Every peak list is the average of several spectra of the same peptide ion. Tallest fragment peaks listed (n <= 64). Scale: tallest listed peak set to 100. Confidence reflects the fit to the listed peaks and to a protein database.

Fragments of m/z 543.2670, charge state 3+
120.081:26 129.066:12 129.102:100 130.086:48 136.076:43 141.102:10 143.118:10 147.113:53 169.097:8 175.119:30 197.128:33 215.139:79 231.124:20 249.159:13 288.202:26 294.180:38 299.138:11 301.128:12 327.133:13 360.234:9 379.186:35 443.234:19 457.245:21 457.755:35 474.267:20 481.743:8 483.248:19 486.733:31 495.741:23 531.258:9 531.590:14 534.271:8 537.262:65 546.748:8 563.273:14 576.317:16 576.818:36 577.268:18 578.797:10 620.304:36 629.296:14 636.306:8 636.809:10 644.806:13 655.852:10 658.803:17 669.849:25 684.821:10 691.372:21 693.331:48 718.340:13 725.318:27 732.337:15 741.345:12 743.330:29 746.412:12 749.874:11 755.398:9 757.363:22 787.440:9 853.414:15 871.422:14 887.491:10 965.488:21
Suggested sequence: EINDRDKHYYFK [0.99]
Formula: C74H106N20O22; Protein's organism: Escherichia coli
Fragment assignments: y1 +K 147.113, y2 +F 294.180, y3 +Y 457.245, y4 +Y 620.304, y5 +H 757.363, y5++ 379.186, y6++ +K 443.234, y8++ +RD 578.797, y9++ +D 636.306, y10++ +N 693.331, y11++ +I 749.874, b6 743.330, b7 +K 871.422, b11++ 741.345, y1-H2O 129.102, y1-NH3 130.086, y10-NH3++ 684.821, b6-H2O 725.318, b7-H2O 853.414, b8-H2O++ 495.741, b9-H2O++ 577.268, b10-H2O++ 658.803, b11-H2O++ 732.337, a2 215.139, p-H2O+++ 537.262, internal-YY-CO 299.138, internal-HY 301.128, internal-YY 327.133, Imm-F 120.081, Imm-Y 136.076, y9++ isotope 636.809

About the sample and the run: Material from Escherichia coli was analysed. Fragmentation type: HCD.